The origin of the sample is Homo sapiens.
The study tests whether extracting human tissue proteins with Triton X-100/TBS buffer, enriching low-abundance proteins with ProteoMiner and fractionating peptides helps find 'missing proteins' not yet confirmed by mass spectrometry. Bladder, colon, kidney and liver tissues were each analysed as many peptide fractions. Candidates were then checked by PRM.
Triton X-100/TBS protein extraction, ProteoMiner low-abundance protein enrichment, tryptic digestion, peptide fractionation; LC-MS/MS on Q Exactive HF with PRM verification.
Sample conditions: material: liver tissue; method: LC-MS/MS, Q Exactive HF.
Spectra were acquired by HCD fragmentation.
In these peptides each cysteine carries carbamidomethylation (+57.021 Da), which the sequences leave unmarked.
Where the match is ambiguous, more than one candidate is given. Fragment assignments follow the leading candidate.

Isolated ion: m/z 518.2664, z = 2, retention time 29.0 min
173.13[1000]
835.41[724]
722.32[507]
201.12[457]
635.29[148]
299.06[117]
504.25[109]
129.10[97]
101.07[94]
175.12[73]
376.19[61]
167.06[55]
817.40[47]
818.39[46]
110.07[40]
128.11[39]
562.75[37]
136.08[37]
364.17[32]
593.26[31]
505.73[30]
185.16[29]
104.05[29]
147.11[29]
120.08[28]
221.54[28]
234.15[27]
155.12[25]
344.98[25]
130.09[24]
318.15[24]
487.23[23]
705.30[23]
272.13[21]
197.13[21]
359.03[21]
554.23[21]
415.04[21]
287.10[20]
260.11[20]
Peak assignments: 175.12: y1 | 376.19: y3 | 504.25: y4 | 635.29: y5 | 318.15: y5(2+) | 722.32: y6 | 835.41: y7 | 201.12: b2 | 272.13: y2-NH3 | 487.23: y4-NH3 | 705.30: y6-NH3 | 817.40: y7-H2O | 818.39: y7-NH3 | 173.13: a2 | 260.11: int MQ | 101.07: imm(Q) | 104.05: imm(M)
Call: TVLSMQSNR
Confidence in the match: very strong
PTMs: none; Elemental formula: C41H74N14O15S; Error: +0.4 ppm; Explained intensity: 80%; Bond coverage: 6 of 8; Precursor neutral mass: 1034.518 Da